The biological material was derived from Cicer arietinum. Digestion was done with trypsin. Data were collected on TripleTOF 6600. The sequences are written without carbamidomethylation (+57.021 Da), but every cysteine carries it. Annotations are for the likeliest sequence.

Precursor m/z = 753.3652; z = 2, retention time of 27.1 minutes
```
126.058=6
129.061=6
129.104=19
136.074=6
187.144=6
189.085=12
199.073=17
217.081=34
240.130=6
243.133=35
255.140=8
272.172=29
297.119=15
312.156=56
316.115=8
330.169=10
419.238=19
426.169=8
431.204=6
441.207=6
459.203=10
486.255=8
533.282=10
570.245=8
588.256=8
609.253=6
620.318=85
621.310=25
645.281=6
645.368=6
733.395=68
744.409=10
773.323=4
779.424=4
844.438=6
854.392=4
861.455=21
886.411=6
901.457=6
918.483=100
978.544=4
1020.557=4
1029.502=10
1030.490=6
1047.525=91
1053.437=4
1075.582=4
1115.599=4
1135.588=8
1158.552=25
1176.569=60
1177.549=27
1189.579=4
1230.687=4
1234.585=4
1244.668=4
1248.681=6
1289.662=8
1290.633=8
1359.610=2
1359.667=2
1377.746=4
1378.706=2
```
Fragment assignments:
y2: 272.172
y3: 419.238
y4: 533.282
y5: 620.318
y6: 733.395
y7: 861.455
y8: 918.483
y9: 1047.525
y10: 1176.569
y11: 1289.662
b2: 217.081
b3: 330.169
b4: 459.203
b5: 588.256
b6: 645.281
b7: 773.323
b8: 886.411
y2-NH3: 255.140
y7-NH3: 844.438
y8-NH3: 901.457
y9-H2O: 1029.502
y9-NH3: 1030.490
y10-H2O: 1158.552
b2-H2O: 199.073
b3-H2O: 312.156
b4-H2O: 441.207
b5-H2O: 570.245
a2: 189.085
internal LE: 243.133
internal EEG: 316.115
Likeliest peptide: DTLEEGQISNFPR
P(correct): 0.99
Modified residues: none; Molecular formula: C64H100N18O24; Calculated mass: 1504.7158 Da; Intensity explained: 76%; Bonds covered: 10 of 12; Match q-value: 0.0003; Neutral mass: 1504.716 Da; Residues whose order the peaks leave open: D1-T2, P12-R13